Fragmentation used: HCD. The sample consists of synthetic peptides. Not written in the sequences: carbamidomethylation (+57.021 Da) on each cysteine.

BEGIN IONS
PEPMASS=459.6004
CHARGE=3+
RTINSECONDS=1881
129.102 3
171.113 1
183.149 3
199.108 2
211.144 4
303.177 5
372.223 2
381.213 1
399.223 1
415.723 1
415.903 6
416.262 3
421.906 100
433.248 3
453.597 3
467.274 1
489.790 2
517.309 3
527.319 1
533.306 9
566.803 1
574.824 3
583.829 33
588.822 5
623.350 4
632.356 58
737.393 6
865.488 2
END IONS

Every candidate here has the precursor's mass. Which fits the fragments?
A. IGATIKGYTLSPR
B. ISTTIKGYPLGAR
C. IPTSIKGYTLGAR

Candidate C: IPTSIKGYTLGAR.

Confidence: 99%
Annotated peaks: y3+ 303.18 | y4+ 416.26 | y5+ 517.31 | y7+ 737.39 | y8+ 865.49 | y8++ 433.25 | y9++ 489.79 | y10++ 533.31 | y11++ 583.83 | y12++ 632.36 | y12+++ 421.91 | b2+ 211.14 | b4+ 399.22 | y11-H2O++ 574.82 | y12-H2O++ 623.35 | b4-H2O+ 381.21 | a2+ 183.15 | prec-H2O+++ 453.60 | internal LG 171.11 | internal PT 199.11 | internal PTSIK 527.32